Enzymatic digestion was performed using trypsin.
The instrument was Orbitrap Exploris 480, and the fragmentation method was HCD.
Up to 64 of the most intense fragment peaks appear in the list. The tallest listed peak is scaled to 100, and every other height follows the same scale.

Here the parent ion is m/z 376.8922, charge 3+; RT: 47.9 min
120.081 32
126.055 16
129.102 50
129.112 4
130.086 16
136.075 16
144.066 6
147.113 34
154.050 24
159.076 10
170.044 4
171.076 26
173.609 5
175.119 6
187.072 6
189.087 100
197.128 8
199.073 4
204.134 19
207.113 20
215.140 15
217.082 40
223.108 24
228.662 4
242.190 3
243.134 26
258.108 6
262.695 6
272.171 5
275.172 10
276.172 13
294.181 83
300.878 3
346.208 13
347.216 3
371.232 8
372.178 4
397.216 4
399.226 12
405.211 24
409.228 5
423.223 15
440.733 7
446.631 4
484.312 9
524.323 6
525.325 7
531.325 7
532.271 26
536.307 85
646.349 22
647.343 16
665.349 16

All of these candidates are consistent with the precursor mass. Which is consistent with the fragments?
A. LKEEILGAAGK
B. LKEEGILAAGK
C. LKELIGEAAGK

Answer: C, LKELIGEAAGK. Count the b and y ions that match: 7 for A, 7 for B and 9 for C.

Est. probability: 99%
Explained peaks: y1-18 (129.10), y1-17 (130.09), y1 (147.11), y4(2+) (173.61), y2 (204.13), b2 (242.19), y3 (275.17), y4 (346.21), b3 (371.23), b4 (484.31), y6 (532.27)